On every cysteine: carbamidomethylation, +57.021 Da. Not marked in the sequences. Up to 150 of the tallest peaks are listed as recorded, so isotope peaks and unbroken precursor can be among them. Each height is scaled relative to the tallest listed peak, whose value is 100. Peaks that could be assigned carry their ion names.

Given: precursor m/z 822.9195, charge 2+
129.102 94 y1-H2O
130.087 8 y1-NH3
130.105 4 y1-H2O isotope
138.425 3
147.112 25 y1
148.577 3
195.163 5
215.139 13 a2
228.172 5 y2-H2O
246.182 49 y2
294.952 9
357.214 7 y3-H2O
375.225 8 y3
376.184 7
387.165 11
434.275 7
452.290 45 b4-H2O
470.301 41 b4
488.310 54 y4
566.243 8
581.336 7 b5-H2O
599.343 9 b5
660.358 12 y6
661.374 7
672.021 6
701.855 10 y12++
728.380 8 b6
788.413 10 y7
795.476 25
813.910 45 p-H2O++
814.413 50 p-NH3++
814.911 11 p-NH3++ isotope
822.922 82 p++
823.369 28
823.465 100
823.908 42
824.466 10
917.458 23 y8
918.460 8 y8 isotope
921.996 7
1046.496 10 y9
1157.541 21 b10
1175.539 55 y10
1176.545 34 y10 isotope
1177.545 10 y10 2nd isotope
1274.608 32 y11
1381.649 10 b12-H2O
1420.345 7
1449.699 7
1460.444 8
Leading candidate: EIKVEEEQGDIEVK (99%)
PTMs: none
Formula: C70H117N17O28
Calculated monoisotopic mass: 1643.8254 Da
Precursor error: -0.6 ppm
Bonds covered: 11 of 13
Protein match: Dynein axonemal intermediate chain 7 (DNAI7, Q6TDU7)
Order not fixed by the main ion series: E1-I2, G9-D10

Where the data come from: Species: Homo sapiens. Precursors were fragmented using HCD.